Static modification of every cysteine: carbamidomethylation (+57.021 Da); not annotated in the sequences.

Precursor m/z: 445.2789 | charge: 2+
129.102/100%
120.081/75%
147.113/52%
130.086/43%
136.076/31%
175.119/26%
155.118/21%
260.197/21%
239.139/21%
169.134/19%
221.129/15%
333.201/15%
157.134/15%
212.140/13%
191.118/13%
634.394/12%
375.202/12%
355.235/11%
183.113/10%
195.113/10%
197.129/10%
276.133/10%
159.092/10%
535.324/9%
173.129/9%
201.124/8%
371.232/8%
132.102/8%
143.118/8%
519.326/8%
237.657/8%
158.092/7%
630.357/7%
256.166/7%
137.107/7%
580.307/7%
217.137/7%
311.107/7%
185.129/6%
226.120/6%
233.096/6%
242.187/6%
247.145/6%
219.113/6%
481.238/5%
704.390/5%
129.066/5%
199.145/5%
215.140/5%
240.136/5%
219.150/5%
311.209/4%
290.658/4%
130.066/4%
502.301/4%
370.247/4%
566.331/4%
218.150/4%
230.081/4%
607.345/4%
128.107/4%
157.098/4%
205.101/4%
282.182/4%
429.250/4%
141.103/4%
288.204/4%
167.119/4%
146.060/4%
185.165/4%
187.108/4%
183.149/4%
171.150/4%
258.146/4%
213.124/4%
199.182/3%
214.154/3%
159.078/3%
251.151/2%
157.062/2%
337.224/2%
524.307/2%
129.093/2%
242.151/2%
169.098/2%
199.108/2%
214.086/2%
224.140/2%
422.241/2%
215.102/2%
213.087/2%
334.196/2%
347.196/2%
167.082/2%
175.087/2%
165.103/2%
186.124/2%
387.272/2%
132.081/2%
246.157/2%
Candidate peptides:
1. [+26.0157]-TKVFQLK	0.85
Error: -0.0 ppm; Cleavages seen: 5 of 6; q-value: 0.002; Observed mass: 888.543 Da
Explained peaks: immonium F 120.081, y1-H2O 129.102, y1-NH3 130.086, y1 147.113, b2-NH3 239.139, y2-H2O 242.187, b2 256.166, y2 260.197, b3-H2O 337.224, b3 355.235, y3-H2O 370.247, y3-NH3 371.232, int VFQ 375.202, b4 502.301, y4 535.324, b5 630.357, y5 634.394

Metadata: The proteins underwent trypsin digestion. Measured on Q Exactive (HCD).